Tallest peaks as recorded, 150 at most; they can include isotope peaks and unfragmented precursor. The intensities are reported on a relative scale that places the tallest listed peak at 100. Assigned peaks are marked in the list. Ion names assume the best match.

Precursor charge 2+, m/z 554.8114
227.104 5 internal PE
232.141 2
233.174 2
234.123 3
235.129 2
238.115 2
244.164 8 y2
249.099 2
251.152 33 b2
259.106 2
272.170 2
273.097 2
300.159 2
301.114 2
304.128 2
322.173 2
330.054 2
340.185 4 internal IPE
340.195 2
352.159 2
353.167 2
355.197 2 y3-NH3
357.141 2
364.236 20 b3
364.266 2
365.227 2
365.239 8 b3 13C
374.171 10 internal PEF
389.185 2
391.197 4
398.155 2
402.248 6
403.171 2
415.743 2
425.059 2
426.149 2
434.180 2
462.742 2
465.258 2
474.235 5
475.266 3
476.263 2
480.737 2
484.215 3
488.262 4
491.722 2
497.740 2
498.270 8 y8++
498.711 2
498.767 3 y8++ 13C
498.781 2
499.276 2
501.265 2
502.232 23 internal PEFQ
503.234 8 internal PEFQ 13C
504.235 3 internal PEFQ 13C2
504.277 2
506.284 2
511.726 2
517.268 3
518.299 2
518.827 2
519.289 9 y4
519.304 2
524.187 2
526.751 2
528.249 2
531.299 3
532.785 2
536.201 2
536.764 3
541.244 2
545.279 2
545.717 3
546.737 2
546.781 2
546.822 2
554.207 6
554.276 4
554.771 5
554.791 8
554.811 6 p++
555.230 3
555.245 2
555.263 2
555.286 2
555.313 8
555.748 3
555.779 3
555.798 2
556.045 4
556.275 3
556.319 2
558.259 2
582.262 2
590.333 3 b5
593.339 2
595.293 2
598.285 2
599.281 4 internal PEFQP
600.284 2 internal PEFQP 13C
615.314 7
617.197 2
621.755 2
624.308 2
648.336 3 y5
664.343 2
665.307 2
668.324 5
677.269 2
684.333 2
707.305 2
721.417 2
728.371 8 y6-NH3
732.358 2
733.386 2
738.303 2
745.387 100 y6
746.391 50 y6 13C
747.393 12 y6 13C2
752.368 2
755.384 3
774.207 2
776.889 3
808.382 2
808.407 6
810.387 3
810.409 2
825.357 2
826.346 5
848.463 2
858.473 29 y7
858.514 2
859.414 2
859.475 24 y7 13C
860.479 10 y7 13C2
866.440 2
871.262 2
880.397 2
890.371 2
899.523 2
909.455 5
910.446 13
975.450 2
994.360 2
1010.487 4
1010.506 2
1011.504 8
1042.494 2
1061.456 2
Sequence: IHIPEFQPK
Confidence: confident, 99%
Competing matches: none found
Modified residues: none | Chemical formula: C53H81N13O13 | Precursor error: +0.5 ppm | Share of listed intensity explained: 55% | Cleavages seen: 6 of 8 | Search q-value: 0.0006 | Precursor neutral mass: 1107.608 Da | Order not fixed by the main ion series: F6-Q7, P8-K9

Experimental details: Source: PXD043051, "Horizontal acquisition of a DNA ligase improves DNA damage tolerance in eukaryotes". Sample organism: Adineta vaga. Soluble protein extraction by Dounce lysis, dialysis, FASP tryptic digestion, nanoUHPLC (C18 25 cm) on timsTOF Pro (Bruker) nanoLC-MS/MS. Sample details: material: whole animal soluble protein extract. The proteins had been digested by trypsin. Run on timsTOF Pro.